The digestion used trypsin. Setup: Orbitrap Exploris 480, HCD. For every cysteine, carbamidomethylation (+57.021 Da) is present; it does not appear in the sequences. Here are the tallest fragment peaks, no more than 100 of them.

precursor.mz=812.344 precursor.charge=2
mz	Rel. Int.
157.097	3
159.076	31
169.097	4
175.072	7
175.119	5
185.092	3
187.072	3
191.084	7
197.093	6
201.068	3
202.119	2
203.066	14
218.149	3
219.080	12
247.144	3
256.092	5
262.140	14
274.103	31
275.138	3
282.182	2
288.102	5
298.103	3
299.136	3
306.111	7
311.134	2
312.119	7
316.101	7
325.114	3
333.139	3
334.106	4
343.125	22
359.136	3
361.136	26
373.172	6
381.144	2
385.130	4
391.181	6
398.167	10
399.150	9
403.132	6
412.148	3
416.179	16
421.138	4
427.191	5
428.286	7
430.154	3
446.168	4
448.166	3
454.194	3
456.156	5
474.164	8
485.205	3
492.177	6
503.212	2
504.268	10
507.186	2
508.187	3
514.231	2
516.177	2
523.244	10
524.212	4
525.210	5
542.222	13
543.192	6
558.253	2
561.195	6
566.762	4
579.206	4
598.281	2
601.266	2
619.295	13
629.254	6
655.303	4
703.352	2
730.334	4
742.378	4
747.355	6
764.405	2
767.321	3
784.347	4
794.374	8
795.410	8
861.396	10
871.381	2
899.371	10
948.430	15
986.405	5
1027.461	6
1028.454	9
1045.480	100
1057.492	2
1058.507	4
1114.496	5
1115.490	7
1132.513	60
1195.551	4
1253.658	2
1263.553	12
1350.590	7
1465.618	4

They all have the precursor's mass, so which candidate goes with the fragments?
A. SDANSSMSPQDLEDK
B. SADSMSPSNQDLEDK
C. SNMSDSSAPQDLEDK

SADSMSPSNQDLEDK, labeled B.

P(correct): 99%
Identified fragments: 1045.480: y9 | 1132.513: y10 | 159.076: b2 | 274.103: b3 | 361.136: b4 | 343.125: b4-H2O | 948.430: y8 | 262.140: y2 | 203.066: int. DS | 619.295: y5 | 542.222: int. PSNQD | 219.080: int. SM | 1263.553: y11 | 504.268: y4 | 523.244: y9++ | 861.396: y7 | 1028.454: y9-NH3 | 474.164: b5-H2O | 306.111: int. SMS | 191.084: int. SM-CO | 175.072: int. DS-CO | 1115.490: y10-NH3 | 1350.590: y12 | 391.181: y3 | 373.172: y3-H2O | 1027.461: y9-H2O | 492.177: b5 | 561.195: b6-H2O | 747.355: y6 | 288.102: int. SMS-H2O | 427.191: int. PSNQ | 256.092: b3-H2O | 1114.496: y10-H2O | 334.106: int. DSM | 579.206: b6 | 1465.618: y13 | 655.303: int. PSNQDL | 730.334: y6-NH3 | 421.138: int. DSMS | 566.762: y10++ | 333.139: a4 | 201.068: int. SM-H2O | 157.097: int. SP-CO | 185.092: int. SP | 299.136: int. PSN | 187.072: int. AD | 558.253: y10-NH3++